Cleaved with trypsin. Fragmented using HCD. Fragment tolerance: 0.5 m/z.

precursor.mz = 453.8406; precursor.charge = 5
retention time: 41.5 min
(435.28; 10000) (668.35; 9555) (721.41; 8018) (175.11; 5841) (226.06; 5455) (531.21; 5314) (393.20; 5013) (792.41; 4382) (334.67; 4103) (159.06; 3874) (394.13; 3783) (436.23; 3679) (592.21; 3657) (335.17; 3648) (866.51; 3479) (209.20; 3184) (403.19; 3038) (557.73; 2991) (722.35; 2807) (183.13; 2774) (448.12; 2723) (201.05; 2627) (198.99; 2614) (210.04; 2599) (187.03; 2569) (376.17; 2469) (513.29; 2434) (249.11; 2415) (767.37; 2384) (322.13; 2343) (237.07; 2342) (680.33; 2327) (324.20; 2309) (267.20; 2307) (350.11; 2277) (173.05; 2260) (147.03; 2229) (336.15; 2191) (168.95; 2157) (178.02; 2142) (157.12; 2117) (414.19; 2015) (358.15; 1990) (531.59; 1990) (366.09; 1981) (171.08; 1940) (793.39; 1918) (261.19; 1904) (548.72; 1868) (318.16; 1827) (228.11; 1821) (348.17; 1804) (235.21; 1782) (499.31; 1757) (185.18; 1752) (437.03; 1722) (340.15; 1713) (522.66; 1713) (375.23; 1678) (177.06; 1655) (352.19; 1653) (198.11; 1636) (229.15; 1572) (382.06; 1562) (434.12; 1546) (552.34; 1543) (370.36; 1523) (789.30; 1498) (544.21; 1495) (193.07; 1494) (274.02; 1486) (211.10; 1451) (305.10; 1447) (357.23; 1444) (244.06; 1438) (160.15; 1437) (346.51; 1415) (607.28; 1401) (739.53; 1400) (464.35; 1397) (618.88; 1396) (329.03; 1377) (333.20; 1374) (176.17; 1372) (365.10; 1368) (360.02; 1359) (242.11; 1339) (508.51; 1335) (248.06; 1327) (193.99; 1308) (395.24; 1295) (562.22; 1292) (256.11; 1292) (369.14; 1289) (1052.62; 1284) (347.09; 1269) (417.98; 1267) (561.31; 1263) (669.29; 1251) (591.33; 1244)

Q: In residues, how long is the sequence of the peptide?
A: It has 20 residues.

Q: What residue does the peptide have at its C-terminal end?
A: Arginine, R.

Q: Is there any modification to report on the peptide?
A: No, there is none to report.

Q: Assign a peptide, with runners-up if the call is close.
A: VSVHVEHPQEASVVVHQVER
Confidence: 0.99

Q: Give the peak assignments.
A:
668.35,y5
175.11,y1
531.21,y4
334.67,y5^2
159.06,a2
866.51,y7
403.19,y3
187.03,b2
513.29,y4-H2O
767.37,y6
157.12,y1-H2O
607.28,b11^2
739.53,y13^2
1052.62,y9
669.29,y5 M+1

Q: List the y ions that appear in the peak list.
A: y1, y3, y4, y5, y6, y7, y9 and y13.

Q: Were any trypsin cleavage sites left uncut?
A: No missed cleavages.

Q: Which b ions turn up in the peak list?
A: b2 and b11.